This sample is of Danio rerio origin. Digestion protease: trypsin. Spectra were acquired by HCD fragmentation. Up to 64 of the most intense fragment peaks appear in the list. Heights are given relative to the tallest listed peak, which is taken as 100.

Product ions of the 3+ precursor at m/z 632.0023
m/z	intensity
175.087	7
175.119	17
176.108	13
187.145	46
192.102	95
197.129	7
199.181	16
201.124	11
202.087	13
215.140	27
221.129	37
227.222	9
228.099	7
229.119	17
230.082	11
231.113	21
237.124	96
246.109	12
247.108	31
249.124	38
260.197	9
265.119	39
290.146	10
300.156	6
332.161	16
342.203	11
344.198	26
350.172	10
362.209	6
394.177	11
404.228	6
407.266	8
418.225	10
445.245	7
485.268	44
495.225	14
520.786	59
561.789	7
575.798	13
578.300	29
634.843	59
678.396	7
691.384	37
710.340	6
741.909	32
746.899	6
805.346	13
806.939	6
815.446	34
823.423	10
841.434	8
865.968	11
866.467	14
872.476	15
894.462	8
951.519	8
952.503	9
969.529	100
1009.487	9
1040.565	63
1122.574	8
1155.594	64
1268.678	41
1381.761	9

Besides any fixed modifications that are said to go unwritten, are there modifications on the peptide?
No.

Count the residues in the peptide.
It has 16 residues.

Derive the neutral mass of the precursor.
By the relation M = (m/z − 1.00728) × 3, M is 1892.985 Da.

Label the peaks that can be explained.
260.197: y(2); 407.266: y(3); 678.396: y(5); 872.476: y(7); 969.529: y(8); 485.268: y(8)++; 1040.565: y(9); 520.786: y(9)++; 1155.594: y(10); 578.300: y(10)++; 1268.678: y(11); 634.843: y(11)++; 1381.761: y(12); 691.384: y(12)++; 741.909: y(13)++; 865.968: y(15)++; 265.119: b(2); 951.519: y(8)-H2O; 952.503: y(8)-NH3; 247.108: b(2)-H2O; 394.177: b(3)-H2O; 495.225: b(4)-H2O; 237.124: a(2); 187.145: TI-CO internal; 197.129: TI-H2O internal; 201.124: ID-CO internal; 215.140: TI internal; 221.129: TF-CO internal; 229.119: ID internal; 231.113: TF-H2O internal; 249.124: TF internal; 300.156: IDA internal; 332.161: TFT-H2O internal; 342.203: IID internal; 344.198: FTI-H2O internal; 350.172: TFT internal; 362.209: FTI internal; 710.340: PGHRDF internal; 866.467: y(15)++ M+1

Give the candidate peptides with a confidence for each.
  YTFTIIDAPGHRDFIK, 0.99

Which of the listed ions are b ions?
b2.

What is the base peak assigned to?
The identity of the m/z 969.529 peak is y(8): the last 8 residues (PGHRDFIK), charge 1+.

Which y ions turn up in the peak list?
y2, y3, y5, y7, y8, y9, y10, y11, y12, y13 and y15.

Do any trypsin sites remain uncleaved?
Cleavage did not occur after R12; the total is 1.